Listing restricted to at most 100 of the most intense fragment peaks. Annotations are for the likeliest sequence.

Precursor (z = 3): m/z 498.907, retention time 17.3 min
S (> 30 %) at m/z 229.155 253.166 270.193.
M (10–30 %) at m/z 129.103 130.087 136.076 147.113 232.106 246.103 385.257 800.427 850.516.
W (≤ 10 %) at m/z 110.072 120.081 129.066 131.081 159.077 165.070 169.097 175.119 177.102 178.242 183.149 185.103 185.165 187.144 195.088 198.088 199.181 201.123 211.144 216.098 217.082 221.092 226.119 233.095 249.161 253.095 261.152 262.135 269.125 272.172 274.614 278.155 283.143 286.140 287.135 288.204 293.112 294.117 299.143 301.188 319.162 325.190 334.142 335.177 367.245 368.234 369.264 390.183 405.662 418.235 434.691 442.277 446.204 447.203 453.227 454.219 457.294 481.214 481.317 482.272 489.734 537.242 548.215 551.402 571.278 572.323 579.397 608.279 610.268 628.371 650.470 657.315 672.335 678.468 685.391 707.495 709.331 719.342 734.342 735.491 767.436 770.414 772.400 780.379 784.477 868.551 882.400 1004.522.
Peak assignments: [(110.072, "imm H"), (120.081, "imm F"), (129.103, "y1-H2O"), (130.087, "y1-NH3"), (147.113, "y1"), (246.103, "b4++"), (253.095, "b2"), (274.614, "b5++"), (301.188, "y3"), (405.662, "b7++"), (457.294, "y4"), (548.215, "b5"), (572.323, "y5"), (685.391, "y6"), (800.427, "y7"), (1004.522, "y9")]
Putative peptide: HDTHGFDIDRPGK - almost certain, 99%
Modified residues: none
Calculated mass: 1493.7011 Da
Intensity explained: 19%
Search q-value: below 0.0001
Observed mass: 1493.699 Da
Looks chimeric with: LVRPIVGDK [z=2] - y3 319.162, b3 369.264, b5 579.397, y6 628.371, b6 678.468, b7 735.491, b8 850.516

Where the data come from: The sample was prepared from Moorella thermoacetica ATCC 39073. Recorded for this sample: strain: ATCC 39073. Digested with trypsin. Spectra were acquired by HCD fragmentation; the instrument was Orbitrap Fusion Lumos.